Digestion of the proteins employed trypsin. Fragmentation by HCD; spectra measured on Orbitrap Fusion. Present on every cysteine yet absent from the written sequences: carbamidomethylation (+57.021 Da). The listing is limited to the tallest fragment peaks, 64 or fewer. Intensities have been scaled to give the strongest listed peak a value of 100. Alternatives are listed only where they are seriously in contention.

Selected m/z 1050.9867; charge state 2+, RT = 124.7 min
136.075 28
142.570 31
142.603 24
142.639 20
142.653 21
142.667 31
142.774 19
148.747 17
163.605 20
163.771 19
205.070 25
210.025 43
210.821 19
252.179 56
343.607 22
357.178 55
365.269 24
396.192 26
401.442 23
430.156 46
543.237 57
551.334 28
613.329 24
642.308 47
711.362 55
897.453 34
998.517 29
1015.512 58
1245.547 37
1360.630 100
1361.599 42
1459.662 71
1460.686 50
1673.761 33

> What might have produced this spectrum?
LDQADVVDCSTSVCGELPK[Label:13C(6)15N(2)]
Match probability: 0.99
Other candidates: -

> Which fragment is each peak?
y2	252.179
y3	365.269
y5	551.334
y6	711.362
y8	897.453
y9	998.517
y11	1245.547
y13	1459.662
y15	1673.761
b3	357.178
b5	543.237
b6	642.308
int. DQAD	430.156

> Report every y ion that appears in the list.
y2, y3, y5, y6, y8, y9, y11, y13 and y15.

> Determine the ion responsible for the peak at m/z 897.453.
Ion: y8. m/z: 897.453. Corresponds to the last 8 residues (SVCGELPK), charge 1+.